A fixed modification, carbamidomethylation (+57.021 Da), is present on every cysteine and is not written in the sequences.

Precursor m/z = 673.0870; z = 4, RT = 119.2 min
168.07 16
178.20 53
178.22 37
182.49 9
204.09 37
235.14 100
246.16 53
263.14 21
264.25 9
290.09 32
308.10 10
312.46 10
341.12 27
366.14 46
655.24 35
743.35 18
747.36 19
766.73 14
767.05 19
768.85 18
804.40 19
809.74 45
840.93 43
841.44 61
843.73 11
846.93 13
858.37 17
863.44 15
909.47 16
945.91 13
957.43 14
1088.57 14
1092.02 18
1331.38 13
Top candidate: YVEGYFLHPTGLELLVDHGSTDAR
Match confidence: strong, 90%
PTMs: none; Chemical formula: C122H181N31O38; Backbone bonds with an ion: 8 of 23; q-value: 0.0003; Neutral mass: 2688.319 Da; Stretches of unproven order: Y1-V2, G4-L7, P9-L15, H18-D22, A23-R24
Peaks accounted for:
a2 235.14
y2 246.16
b2 263.14
y7 743.35
y21^3 766.73
y22^3 809.74
y16^2 840.93
y16^2+i 841.44
y8 858.37
y17^2 909.47
y9 957.43

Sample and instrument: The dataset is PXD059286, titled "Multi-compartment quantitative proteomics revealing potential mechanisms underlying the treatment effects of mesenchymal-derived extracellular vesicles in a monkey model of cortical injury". The sample comes from Macaca mulatta. Proteolytic enzyme: trypsin. Instrument used: Orbitrap Fusion Lumos. Fragmentation used: HCD.